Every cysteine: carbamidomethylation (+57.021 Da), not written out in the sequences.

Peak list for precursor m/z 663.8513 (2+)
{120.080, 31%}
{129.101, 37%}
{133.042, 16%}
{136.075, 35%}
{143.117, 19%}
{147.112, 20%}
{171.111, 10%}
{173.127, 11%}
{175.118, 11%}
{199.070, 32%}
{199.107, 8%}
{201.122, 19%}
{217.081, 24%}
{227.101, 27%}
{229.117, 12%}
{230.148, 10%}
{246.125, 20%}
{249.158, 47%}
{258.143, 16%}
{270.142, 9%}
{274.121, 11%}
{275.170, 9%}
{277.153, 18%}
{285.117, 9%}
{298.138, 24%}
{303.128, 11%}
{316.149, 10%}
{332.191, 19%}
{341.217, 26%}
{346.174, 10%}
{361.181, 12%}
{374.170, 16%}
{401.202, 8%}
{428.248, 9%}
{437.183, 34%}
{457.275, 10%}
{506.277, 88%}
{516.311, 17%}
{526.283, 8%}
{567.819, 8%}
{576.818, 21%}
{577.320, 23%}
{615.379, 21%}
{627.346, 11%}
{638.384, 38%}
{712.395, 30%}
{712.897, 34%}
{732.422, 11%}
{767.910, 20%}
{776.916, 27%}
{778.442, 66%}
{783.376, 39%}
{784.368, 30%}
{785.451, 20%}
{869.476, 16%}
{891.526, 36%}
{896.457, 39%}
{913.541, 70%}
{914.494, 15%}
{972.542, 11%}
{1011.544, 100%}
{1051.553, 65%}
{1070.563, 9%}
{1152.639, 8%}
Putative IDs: {"ESVPEFPLSPPK": "99%"}
Modified residues: none; Theoretical neutral mass: 1325.6867 Da; Mass error: +1.0 ppm; Matched intensity: 32%; Cleavages seen: 8 of 11; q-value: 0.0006; Source protein: Stathmin (STMN1, P16949); Location: 30-41; Order not fixed by the main ion series: E1-S2, P7-L8
Fragment ions: 1011.544: y9 | 506.277: y9²⁺ | 638.384: y6 | 129.101: y1-H2O | 199.070: b2-H2O | 120.080: imm(F) | 341.217: y3 | 298.138: b3-H2O | 217.081: b2 | 785.451: y7 | 147.112: y1 | 374.170: int(PEF) | 914.494: y8 | 316.149: b3 | 428.248: y4
Looks chimeric with: LYCIYVAIGQK/2 at m/z 664.36, with 275.170: y2 | 277.153: b2 | 332.191: y3 | 437.183: b3 | 516.311: y5 | 615.379: y6 | 778.442: y7 | 891.526: y8 | 1051.553: y9

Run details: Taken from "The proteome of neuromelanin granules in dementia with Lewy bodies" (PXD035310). The sample comes from Homo sapiens. Exploratory study of the proteome of neuromelanin granules and the surrounding substantia nigra tissue, isolated by laser microdissection from post-mortem brains of dementia with Lewy bodies cases and healthy controls. Global label-free data-dependent proteomics was validated by targeted parallel reaction monitoring. The proteins underwent trypsin digestion. Setup: Orbitrap Fusion Lumos, HCD.